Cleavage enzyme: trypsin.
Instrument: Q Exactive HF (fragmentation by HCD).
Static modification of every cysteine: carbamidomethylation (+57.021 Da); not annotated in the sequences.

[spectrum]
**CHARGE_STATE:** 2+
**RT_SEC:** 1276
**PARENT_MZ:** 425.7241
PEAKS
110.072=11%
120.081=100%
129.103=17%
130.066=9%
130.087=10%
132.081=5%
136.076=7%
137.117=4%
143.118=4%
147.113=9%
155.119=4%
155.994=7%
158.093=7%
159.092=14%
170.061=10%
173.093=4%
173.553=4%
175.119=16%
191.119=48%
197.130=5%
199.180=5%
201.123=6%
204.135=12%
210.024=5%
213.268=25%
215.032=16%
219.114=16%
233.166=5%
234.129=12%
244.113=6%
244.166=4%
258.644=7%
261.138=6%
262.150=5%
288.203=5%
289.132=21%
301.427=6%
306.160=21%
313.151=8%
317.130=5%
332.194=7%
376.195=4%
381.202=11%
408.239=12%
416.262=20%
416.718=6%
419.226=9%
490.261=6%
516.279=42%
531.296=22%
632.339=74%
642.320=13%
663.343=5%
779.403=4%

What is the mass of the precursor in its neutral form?
Taking the proton mass 1.00728 off the m/z and then multiplying by 2 gives 849.434 Da.

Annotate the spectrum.
175.119 is y1+ +R | 288.203 is y2+ +L | 416.262 is y3+ +Q | 531.296 is y4+ +D | 632.339 is y5+ +T | 779.403 is y6+ +F | 219.114 is b2+ +AF | 158.093 is y1-NH3+ | 381.202 is y6-H2O++ | 191.119 is a2+ | 416.718 is prec-H2O++ | 120.081 is imm(F)

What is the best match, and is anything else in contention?
AFTDQLR [very strong]

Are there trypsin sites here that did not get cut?
No missed cleavages.

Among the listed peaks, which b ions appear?
b2.

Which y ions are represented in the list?
y1, y2, y3, y4, y5 and y6.

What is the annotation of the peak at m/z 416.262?
m/z 416.262: y3+, the last 3 residues (QLR), charge 1+.